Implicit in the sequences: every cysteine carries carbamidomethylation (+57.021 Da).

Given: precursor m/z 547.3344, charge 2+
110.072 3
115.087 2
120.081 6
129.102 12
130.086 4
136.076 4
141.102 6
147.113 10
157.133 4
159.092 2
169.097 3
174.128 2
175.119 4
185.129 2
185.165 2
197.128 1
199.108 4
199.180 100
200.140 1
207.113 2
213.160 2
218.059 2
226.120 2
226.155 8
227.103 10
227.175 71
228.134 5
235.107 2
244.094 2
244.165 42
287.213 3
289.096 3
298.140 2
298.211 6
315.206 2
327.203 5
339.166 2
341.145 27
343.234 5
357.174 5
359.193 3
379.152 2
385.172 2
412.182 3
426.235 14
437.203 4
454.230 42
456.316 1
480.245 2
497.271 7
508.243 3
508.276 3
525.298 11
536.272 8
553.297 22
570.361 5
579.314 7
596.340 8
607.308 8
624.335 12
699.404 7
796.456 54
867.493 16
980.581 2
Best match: LLAPENLVPK (99%)
Molecular formula: C51H88N12O14 | Monoisotopic mass: 1092.6543 Da | Error: -0.0 ppm | Intensity explained: 79% | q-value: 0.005
Marked peaks:
110.072 3 unknown
115.087 2 unknown
120.081 6 unknown
129.102 12 y1-18
130.086 4 y1-17
136.076 4 unknown
141.102 6 AP-28 internal
147.113 10 y1
157.133 4 LA-28 internal
159.092 2 unknown
169.097 3 AP internal
174.128 2 unknown
175.119 4 unknown
185.129 2 LA internal
185.165 2 LV-28 internal
197.128 1 VP internal
199.108 4 PE-28 internal
199.180 100 a2
200.140 1 NL-28 internal
207.113 2 unknown
213.160 2 LV internal
218.059 2 unknown
226.120 2 unknown
226.155 8 y2-18
227.103 10 PE internal
227.175 71 b2
228.134 5 NL internal
235.107 2 unknown
244.094 2 EN internal
244.165 42 y2
287.213 3 unknown
289.096 3 unknown
298.140 2 APE internal
298.211 6 b3
315.206 2 unknown
327.203 5 NLV internal
339.166 2 ENL-18 internal
341.145 27 PEN internal
343.234 5 y3
357.174 5 ENL internal
359.193 3 unknown
379.152 2 unknown
385.172 2 unknown
412.182 3 APEN internal
426.235 14 unknown
437.203 4 unknown
454.230 42 PENL internal
456.316 1 y4
480.245 2 unknown
497.271 7 unknown
508.243 3 unknown
508.276 3 unknown
525.298 11 unknown
536.272 8 unknown
553.297 22 PENLV internal
570.361 5 y5
579.314 7 unknown
596.340 8 unknown
607.308 8 unknown
624.335 12 unknown
699.404 7 y6
796.456 54 y7
867.493 16 y8
980.581 2 y9

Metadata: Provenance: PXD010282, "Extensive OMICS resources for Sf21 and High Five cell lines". Species listed for the study: Spodoptera frugiperda and Trichoplusia ni. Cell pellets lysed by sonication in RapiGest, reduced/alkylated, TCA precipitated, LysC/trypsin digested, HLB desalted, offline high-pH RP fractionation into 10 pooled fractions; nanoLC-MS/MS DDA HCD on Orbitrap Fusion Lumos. Digestion of the proteins employed trypsin. Fragments with a clear isotope pattern were recalculated as singly charged ions.